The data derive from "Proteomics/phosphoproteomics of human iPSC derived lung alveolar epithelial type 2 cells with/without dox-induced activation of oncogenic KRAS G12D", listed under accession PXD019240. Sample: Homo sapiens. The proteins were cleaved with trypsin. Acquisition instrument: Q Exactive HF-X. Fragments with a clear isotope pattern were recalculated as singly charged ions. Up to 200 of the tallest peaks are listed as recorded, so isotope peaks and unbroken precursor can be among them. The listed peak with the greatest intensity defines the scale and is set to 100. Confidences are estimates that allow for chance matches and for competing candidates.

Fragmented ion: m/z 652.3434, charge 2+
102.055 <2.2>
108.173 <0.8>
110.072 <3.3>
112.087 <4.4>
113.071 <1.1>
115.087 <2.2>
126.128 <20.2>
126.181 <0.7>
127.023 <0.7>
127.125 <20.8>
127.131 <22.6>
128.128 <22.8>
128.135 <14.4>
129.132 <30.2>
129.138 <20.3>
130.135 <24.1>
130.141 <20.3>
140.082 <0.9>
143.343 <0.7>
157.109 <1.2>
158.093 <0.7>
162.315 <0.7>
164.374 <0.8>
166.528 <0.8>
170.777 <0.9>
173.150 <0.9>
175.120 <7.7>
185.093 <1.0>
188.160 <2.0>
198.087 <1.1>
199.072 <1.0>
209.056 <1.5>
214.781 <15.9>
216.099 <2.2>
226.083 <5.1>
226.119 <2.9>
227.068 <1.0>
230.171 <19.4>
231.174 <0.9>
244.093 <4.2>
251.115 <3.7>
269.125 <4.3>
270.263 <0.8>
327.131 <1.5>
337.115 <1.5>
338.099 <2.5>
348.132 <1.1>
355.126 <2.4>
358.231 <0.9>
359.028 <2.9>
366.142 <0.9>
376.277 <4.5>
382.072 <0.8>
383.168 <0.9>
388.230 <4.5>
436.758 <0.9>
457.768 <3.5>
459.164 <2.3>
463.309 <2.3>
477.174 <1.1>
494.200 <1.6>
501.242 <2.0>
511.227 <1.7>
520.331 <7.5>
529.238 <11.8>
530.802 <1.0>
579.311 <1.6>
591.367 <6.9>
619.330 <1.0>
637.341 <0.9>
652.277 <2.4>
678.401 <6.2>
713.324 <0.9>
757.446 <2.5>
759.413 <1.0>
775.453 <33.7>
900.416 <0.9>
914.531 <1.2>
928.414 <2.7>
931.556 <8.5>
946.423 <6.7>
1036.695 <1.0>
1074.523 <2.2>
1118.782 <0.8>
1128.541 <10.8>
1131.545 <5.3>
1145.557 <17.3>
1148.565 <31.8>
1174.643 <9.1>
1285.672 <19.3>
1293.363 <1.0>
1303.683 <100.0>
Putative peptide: ENERPSAGSK[+229.1629]
Match probability: 99%
Alternatives: none found
Modified residues: a TMT 6/10/11-plex tag on K10
Monoisotopic mass: 1302.6731 Da
Precursor mass error: -0.6 ppm
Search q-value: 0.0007
From protein: Signal recognition particle subunit SRP68 (SRP68, Q9UHB9)
Protein's organism: Homo sapiens
Neutral mass: 1302.672 Da
Identified fragments: 102.055 -> a1, 112.087 -> R-NH3 immonium, 126.128 -> tag reporter, 127.125 -> tag reporter, 127.131 -> tag reporter, 128.128 -> tag reporter, 128.135 -> tag reporter, 129.132 -> tag reporter, 129.138 -> tag reporter, 130.135 -> tag reporter, 130.141 -> tag reporter, 216.099 -> a2, 226.083 -> b2-H2O, 227.068 -> b2-NH3, 230.171 -> tag ion, 231.174 -> tag ion M+1, 244.093 -> b2, 355.126 -> b3-H2O, 376.277 -> y1, 388.230 -> y6++, 457.768 -> y7-NH3++, 463.309 -> y2, 501.242 -> a4, 511.227 -> b4-H2O, 520.331 -> y3, 529.238 -> b4, 530.802 -> y8++, 579.311 -> y9-NH3++, 591.367 -> y4, 678.401 -> y5, 713.324 -> b6, 757.446 -> y6-H2O, 775.453 -> y6, 900.416 -> a9, 914.531 -> y7-NH3, 928.414 -> b9, 931.556 -> y7, 1174.643 -> y9, 1303.683 -> precursor